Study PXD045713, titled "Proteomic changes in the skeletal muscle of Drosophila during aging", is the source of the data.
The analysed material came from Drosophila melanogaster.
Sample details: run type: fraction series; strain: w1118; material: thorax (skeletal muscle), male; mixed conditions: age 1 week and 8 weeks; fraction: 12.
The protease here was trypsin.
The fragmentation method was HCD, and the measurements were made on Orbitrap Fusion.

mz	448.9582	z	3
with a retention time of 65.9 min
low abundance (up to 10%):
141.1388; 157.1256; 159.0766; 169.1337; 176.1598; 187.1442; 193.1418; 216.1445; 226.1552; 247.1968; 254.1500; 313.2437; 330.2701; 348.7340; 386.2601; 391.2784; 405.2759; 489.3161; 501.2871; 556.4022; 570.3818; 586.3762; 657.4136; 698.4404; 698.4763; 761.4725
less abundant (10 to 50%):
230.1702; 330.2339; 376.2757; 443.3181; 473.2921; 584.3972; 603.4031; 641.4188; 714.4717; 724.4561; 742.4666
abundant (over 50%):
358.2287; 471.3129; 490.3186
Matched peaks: y1+ +K[+229.1629] at 376.2757, y2+ +N at 490.3186, y3+ +I at 603.4031, y5+ +GT at 761.4725, b1+ +[+229.1629]-Q at 358.2287, b2+ +L at 471.3129, b3+ +L at 584.3972, b4+ +G at 641.4188, b5+ +T at 742.4666, y2-NH3+ at 473.2921, y3-NH3+ at 586.3762, b5-H2O+ at 724.4561, a1+ at 330.2339, a2+ at 443.3181, a3+ at 556.4022, a5+ at 714.4717, int. GT at 159.0766, tag ion at 230.1702
Rank 1: [+229.1629]-QLLGTINK[+229.1629], almost certain
PTMs: a TMT 6/10/11-plex tag on the N-terminus and a TMT 6/10/11-plex tag on K8
Explained intensity: 87%
Bonds covered: 7 of 7
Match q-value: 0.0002
Source protein: Methionine aminopeptidase 2 (und, O61540)
Residues: 371-378
Taxon: Drosophila melanogaster
Precursor neutral mass: 1343.853 Da
Residues the ladder does not order: none